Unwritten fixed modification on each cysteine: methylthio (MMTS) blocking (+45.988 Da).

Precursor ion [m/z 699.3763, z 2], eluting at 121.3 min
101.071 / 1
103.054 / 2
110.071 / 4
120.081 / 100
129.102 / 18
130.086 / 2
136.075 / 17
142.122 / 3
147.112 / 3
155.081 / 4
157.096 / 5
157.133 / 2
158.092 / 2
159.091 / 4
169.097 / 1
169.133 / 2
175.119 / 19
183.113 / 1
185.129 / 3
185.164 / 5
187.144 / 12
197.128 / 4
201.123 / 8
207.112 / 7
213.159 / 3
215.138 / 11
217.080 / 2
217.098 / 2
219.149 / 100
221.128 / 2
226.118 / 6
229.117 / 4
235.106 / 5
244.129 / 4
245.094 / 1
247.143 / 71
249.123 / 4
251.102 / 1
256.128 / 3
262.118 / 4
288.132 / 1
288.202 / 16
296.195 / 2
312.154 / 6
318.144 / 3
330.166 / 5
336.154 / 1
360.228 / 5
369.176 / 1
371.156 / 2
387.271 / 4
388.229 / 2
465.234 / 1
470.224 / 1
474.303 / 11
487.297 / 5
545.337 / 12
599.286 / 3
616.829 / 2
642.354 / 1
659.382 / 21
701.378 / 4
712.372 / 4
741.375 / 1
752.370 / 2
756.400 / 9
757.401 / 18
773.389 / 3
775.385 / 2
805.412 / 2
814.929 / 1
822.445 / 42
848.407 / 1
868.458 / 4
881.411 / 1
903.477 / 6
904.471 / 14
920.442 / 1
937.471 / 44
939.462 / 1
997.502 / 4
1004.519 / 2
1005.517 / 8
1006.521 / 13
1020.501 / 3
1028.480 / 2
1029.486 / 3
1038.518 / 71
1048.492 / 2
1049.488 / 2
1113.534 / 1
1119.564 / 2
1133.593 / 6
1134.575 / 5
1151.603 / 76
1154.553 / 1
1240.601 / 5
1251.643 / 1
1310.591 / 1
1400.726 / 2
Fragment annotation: 120.081 -> Imm-F | 219.149 -> a2 | 1151.603 -> y10 | 247.143 -> b2 | 1038.518 -> y9 | 937.471 -> y8 | 822.445 -> y7 | 659.382 -> y6 | 175.119 -> y1 | 136.075 -> Imm-Y | 288.202 -> y2 | 545.337 -> y5 | 187.144 -> internal-LT-CO | 215.138 -> internal-LT | 474.303 -> y4 | 1133.593 -> y10-H2O | 312.154 -> internal-LTD-H2O | 330.166 -> internal-LTD | 1134.575 -> y10-NH3 | 360.228 -> b3 | 185.164 -> internal-VL-CO | 197.128 -> internal-LT-H2O | 387.271 -> y3 | 213.159 -> internal-VL | 1020.501 -> y9-H2O | 158.092 -> y1-NH3 | 217.080 -> internal-TD | 805.412 -> y7-NH3 | 616.829 -> y11-H2O²⁺ | 920.442 -> y8-NH3 | 642.354 -> y6-NH3
Possible sequences:
  FVLTDYNASVLR [high]
Modified residues: none; Elemental formula: C64H100N16O19; Calculated mass: 1396.7351 Da; Backbone bonds with an ion: 10 of 11; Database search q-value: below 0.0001; Observed mass: 1396.738 Da

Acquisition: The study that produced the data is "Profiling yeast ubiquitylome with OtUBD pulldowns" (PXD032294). The sample was obtained from Saccharomyces cerevisiae. Conditions of this sample: material: whole cell lysate, affinity pulldown eluate; medium: YPD; time: mid-exponential phase. Peptides were produced with trypsin as the protease. These spectra were measured on Q Exactive.